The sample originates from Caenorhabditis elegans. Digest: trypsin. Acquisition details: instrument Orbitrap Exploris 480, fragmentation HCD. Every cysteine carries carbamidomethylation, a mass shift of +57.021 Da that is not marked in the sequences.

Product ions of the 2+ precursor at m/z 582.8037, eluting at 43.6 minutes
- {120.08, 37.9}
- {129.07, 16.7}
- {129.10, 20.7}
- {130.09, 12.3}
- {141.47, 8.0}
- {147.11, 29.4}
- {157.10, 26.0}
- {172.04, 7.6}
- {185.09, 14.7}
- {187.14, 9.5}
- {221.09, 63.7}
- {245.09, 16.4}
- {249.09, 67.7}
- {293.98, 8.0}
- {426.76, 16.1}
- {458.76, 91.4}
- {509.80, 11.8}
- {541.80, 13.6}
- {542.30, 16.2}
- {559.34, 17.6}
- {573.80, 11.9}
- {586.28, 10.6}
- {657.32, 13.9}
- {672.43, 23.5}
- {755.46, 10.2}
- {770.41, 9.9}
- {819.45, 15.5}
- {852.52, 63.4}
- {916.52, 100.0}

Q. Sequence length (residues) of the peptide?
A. It contains 10 residues.

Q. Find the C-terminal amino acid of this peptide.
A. K = lysine.

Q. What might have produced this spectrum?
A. M(+15.99)TPM(+15.99)LLDALK (firm)

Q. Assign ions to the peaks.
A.
* 147.11 = y1 +K
* 559.34 = y5
* 672.43 = y6 +L
* 819.45 = y7 +M(+15.99)
* 916.52 = y8 +P
* 458.76 = y8 2+
* 249.09 = b2 +M(+15.99)T
* 129.10 = y1-H2O
* 130.09 = y1-NH3
* 755.46 = y7-CH4SO
* 852.52 = y8-CH4SO
* 426.76 = y8-CH4SO 2+
* 185.09 = b2-CH4SO
* 221.09 = a2
* 573.80 = p-H2O 2+
* 245.09 = PM(+15.99) internal
* 586.28 = PM(+15.99)LLD internal
* 657.32 = PM(+15.99)LLDA internal